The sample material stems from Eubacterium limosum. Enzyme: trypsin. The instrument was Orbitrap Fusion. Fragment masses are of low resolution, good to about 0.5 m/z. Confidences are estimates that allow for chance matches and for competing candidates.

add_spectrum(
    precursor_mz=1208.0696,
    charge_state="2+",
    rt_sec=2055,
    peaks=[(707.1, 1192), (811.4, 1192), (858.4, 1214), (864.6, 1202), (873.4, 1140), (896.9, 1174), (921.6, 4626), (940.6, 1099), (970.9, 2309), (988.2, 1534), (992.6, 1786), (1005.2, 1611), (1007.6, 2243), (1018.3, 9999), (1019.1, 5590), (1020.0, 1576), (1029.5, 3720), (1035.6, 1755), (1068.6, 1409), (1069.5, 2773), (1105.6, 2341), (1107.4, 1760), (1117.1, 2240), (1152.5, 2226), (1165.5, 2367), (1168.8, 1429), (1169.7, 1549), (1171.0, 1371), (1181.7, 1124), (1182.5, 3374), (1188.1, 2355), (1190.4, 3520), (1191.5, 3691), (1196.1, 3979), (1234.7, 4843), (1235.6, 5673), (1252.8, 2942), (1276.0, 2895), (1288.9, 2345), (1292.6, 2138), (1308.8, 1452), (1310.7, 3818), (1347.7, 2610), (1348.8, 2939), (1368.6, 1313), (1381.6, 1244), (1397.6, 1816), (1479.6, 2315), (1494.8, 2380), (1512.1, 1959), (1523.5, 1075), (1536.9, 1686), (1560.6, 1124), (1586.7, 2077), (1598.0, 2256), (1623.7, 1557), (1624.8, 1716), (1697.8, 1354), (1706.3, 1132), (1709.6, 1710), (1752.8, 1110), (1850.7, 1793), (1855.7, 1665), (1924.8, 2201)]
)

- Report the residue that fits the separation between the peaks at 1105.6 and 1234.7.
  The peaks are 129.1 apart, matching glutamate (E) with residue mass 129.0.

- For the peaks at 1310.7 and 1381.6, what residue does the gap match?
  The difference is 70.9, which corresponds to alanine (A), residue mass 71.0.

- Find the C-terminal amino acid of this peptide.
  Lysine [K].

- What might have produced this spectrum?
  AREEGYSQIAELFEETATNEK
Reliability: 99%

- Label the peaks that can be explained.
  1234.7 (b11) | 921.6 (y8 or b8) | 1310.7 (y11) | 1347.7 (b12) | 1494.8 (y13 or b13) | 1105.6 (b10) | 1068.6 (y9) | 1381.6 (y12) | 1181.7 (y10) | 1752.8 (b15)

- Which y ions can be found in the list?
  y9, y10, y11 and y12.

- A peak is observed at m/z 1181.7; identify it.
  Identity of m/z 1181.7: y10 - the last 10 residues (LFEETATNEK), charge 1+.

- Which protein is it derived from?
  Rubrerythrin family protein (B2M23_07400, A0AAC9QTN9), residues 33 to 53 (not unique: other genes encoding it, 1).